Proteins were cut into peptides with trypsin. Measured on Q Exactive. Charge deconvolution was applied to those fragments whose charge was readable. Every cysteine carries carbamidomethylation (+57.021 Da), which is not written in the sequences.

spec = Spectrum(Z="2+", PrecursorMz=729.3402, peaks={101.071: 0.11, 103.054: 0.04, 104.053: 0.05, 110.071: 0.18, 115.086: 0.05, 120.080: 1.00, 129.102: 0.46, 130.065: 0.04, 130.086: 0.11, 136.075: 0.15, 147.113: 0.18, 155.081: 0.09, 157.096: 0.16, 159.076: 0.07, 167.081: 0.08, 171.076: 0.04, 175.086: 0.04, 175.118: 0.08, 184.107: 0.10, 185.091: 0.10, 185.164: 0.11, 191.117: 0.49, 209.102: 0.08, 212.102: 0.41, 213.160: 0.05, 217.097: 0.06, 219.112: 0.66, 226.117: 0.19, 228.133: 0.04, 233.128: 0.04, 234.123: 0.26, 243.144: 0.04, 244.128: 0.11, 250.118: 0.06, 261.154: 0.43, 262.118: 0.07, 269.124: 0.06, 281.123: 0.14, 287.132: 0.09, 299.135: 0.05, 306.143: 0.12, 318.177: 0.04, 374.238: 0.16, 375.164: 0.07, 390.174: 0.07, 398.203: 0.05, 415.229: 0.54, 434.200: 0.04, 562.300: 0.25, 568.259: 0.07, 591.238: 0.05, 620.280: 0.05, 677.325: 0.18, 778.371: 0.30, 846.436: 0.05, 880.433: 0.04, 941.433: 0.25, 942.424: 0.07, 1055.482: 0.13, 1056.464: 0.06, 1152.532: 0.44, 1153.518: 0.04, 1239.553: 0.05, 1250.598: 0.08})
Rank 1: FASPNYTDGMINK (0.99)
Mods: none; Chemical formula: C64H96N16O21S; Precursor mass error: +0.1 ppm; Explained intensity: 71%; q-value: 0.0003
Matched peaks:
147.113 y1
261.154 y2
374.238 y3
562.300 y5
677.325 y6
778.371 y7
941.433 y8
1055.482 y9
1152.532 y10
1239.553 y11
620.280 y11^2
219.112 b2
306.143 b3
129.102 y1-H2O
130.086 y1-NH3
243.144 y2-H2O
244.128 y2-NH3
568.259 y10-NH3^2
191.117 a2
157.096 int. SP-CO
159.076 int. AS
167.081 int. SP-H2O
184.107 int. PN-CO
185.091 int. SP
212.102 int. PN
228.133 int. IN
281.123 int. SPN-H2O
299.135 int. SPN
375.164 int. PNY
591.238 int. PNYTD
104.053 M immonium
120.080 F immonium
136.075 Y immonium